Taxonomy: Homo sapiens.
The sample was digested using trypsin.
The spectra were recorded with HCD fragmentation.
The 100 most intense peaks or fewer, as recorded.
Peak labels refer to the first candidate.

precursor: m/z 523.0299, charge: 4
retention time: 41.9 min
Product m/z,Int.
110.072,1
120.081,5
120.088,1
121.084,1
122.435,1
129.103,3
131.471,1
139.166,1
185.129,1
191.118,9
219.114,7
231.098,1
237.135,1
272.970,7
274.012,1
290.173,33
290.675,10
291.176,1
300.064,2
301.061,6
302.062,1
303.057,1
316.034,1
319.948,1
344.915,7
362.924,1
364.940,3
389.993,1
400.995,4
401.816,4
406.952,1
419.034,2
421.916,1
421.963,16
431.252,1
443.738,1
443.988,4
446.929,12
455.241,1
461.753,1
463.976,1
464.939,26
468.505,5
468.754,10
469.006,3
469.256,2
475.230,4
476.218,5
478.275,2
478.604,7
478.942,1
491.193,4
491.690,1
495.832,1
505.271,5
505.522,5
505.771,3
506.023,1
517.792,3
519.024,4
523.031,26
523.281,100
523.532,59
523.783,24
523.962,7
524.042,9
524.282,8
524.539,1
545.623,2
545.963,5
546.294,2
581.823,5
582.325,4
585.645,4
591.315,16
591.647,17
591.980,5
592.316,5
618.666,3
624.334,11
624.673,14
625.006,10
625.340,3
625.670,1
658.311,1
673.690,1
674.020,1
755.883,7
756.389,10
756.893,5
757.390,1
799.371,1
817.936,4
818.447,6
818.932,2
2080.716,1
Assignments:
290.173  y4(2+)
517.792  y8(2+)
581.823  y9(2+)
478.275  y12(3+)
817.936  y14(2+)
545.623  y14(3+)
591.315  y15(3+)
443.738  y15(4+)
624.334  y16(3+)
468.505  y16(4+)
505.271  y17(4+)
219.114  b2
455.241  b4
799.371  b8
755.883  b14(2+)
191.118  a2
523.031  parent(4+)
110.072  imm H
120.081  imm F
121.084  imm F M+1
290.675  y4(2+) M+1
291.176  y4(2+) M+2
468.754  y16(4+) M+1
469.006  y16(4+) M+2
469.256  y16(4+) M+3
505.522  y17(4+) M+1
505.771  y17(4+) M+2
506.023  y17(4+) M+3
582.325  y9(2+) M+1
591.647  y15(3+) M+1
591.980  y15(3+) M+2
592.316  y15(3+) M+3
624.673  y16(3+) M+1
625.006  y16(3+) M+2
625.340  y16(3+) M+3
756.389  b14(2+) M+1
756.893  b14(2+) M+2
757.390  b14(2+) M+3
First choice: AFVHSDAAKQINIDFRTR - fairly high, 90%
Elemental formula: C92H145N29O27
Precursor mass error: +1.9 ppm
Share of listed intensity explained: 41%
Bonds covered: 9 of 17
Source protein: Regulator of G-protein signaling 1 (RGS1, Q08116)
Neutral mass: 2088.090 Da
Order not shown by the fragments: S5-D6, I11-D14, F15-R18